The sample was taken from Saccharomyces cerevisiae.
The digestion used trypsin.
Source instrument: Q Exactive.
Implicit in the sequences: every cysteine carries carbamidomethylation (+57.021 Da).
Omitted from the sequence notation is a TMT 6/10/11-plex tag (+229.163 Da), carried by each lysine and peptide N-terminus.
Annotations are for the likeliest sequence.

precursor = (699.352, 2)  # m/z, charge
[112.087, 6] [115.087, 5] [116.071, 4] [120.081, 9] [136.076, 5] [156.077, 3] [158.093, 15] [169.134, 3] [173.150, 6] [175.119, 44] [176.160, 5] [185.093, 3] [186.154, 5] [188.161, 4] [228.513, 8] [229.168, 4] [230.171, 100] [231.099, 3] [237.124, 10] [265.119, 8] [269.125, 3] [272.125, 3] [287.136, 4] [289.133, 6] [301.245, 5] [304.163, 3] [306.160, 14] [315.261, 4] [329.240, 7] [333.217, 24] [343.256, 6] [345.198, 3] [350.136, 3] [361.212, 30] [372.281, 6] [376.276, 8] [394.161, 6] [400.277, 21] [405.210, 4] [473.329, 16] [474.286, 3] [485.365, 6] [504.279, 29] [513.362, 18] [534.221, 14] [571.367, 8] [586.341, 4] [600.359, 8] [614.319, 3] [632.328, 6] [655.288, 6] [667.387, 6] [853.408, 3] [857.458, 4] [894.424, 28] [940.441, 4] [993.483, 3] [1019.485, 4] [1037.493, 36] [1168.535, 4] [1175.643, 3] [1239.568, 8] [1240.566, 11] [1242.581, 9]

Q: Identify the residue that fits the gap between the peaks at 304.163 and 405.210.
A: The spacing of 101.047 matches threonine (T), whose residue mass is 101.048.

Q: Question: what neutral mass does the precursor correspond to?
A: 1396.689 Da; that is (m/z − 1.00728) times 2.

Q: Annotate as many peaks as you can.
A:
175.119	y(1)
304.163	y(2)
405.210	y(3)
504.279	y(4)
853.408	y(7)
940.441	y(8)
1037.493	y(9)
361.212	b(1)
632.328	b(4)
894.424	b(6)
158.093	y(1)-NH3
287.136	y(2)-NH3
1019.485	y(9)-H2O
614.319	b(4)-H2O
333.217	a(1)
272.125	int PSS
350.136	int SFD
534.221	int PSSFD
112.087	R-NH3 immonium
120.081	F immonium
230.171	whole tag

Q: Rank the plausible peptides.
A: MPSSFDVTER (very high)

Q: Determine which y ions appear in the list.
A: y1, y2, y3, y4, y7, y8 and y9.

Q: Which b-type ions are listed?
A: b1, b4 and b6.

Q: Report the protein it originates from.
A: Respiratory supercomplex factor 1, mitochondrial (RCF1, Q03713), residues 4 to 13.

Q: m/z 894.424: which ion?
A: Identity of m/z 894.424: b(6) - the first 6 residues (MPSSFD), charge 1+.